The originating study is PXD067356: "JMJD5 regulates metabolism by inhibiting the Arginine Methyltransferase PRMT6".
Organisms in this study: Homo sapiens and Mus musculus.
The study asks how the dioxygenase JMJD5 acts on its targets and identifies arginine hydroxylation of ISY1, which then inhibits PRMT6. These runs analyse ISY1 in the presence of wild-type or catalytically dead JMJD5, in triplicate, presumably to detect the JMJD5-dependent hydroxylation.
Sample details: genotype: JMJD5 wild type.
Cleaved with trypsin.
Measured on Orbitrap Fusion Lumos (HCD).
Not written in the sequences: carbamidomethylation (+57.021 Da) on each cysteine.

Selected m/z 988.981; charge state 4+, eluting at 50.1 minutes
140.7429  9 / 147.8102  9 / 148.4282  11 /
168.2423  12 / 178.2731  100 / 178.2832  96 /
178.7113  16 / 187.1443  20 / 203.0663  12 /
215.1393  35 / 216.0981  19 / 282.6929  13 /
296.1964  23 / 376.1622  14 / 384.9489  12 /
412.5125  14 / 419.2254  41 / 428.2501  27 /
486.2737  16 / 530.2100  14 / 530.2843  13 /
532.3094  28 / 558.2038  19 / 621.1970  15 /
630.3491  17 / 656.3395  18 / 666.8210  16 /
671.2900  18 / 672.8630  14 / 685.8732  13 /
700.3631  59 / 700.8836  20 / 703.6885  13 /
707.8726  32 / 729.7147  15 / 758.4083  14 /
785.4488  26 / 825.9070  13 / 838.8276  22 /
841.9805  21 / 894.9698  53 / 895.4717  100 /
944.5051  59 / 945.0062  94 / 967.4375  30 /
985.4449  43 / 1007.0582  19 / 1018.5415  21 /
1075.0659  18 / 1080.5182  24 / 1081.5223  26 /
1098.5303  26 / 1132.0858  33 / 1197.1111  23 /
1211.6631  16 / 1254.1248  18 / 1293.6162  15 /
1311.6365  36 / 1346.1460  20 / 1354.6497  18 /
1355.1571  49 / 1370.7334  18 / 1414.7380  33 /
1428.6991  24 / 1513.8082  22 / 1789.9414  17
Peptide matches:
1. ITVNPDSEELFSDNENNFVFQVANERNNLALGNTK	fairly high, 90%
Mods: none; Elemental formula: C170H262N48O61; Theoretical neutral mass: 3951.8875 Da; Matched intensity: 46%; Bond coverage: 13 of 34; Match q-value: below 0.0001; Taxon: Homo sapiens; Neutral mass: 3951.895 Da; Residues whose order the peaks leave open: I1-T2, V3-N4, P5-E9, S12-E15, N17-V19, F20-Q21, A23-R26, N27-A30, G32-K35
Assignments: 419.2254 y4, 532.3094 y5, 944.5051 y9, 1414.7380 y13, 707.8726 y13^2, 1513.8082 y14, 894.9698 y16^2, 1075.0659 y19^2, 1132.0858 y20^2, 1354.6497 y24^2, 215.1393 b2, 428.2501 b4, 985.4449 b9, 1098.5303 b10, 1346.1460 y24-NH3^2, 296.1964 b3-H2O, 967.4375 b9-H2O, 1080.5182 b10-H2O, 187.1443 a2, 376.1622 int NNF, 558.2038 int PDSEE, 671.2900 int PDSEEL, 895.4717 y16^2+i, 1081.5223 b10-H2O+i, 1355.1571 y24^2+i